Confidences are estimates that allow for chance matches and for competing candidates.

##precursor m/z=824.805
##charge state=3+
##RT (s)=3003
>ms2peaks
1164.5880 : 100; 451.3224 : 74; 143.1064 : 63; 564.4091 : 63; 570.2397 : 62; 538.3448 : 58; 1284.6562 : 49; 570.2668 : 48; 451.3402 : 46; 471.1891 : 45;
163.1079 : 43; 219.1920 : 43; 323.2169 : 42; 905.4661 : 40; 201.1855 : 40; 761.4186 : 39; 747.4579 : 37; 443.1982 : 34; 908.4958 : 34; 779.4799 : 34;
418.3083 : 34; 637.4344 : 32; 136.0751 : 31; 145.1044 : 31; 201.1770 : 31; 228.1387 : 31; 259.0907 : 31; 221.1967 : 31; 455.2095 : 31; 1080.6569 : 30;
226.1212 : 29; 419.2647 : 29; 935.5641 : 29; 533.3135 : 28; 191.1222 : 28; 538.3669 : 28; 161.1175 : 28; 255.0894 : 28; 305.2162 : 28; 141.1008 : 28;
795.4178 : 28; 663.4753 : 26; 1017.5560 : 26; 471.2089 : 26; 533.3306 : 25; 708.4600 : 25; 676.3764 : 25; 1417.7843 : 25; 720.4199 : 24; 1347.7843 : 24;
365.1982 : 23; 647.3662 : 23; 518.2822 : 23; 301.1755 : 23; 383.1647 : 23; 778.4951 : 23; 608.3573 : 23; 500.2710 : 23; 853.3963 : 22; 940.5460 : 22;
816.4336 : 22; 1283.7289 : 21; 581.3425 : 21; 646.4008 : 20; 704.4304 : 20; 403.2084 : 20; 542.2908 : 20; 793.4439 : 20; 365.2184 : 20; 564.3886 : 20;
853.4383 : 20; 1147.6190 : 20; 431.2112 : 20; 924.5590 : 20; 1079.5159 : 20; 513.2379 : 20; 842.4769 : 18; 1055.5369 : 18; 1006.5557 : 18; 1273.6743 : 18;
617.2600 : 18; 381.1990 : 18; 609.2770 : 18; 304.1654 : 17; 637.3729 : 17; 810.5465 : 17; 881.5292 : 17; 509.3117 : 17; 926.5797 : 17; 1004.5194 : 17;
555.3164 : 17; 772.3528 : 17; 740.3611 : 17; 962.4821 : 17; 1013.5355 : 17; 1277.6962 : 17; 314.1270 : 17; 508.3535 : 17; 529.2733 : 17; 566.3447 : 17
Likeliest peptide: [+304.2054]-IDLTSNSEISAINFVLK[+304.2054] (probable, 90%)
Mods: an iTRAQ 8-plex tag on the N-terminus and an iTRAQ 8-plex tag on K17
Elemental formula: C97[13C]14H186N26[15N]2O34
Calculated mass: 2471.4097 Da
Share of listed intensity explained: 16%
Cleavages seen: 9 of 16
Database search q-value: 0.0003
Observed mass: 2471.393 Da
Order not fixed by the main ion series: I1-D2, S5-E8, S10-N13
Fragment annotation: 305.2162 is whole tag, 451.3224 is y1, 533.3306 is b2, 564.4091 is y2, 646.4008 is b3, 663.4753 is y3, 747.4579 is b4, 810.5465 is y4, 1017.5560 is b7-H2O, 1164.5880 is b8, 1277.6962 is b9, 1417.7843 is b11-H2O

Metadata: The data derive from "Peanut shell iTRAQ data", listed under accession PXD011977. organism=Arachis hypogaea. Conditions of this sample: run type: fraction series; material: shell; extract: high-pH reversed-phase peptide fraction; itraq channels: mixed treatment conditions. Proteolysis: trypsin. MS used: TripleTOF 5600.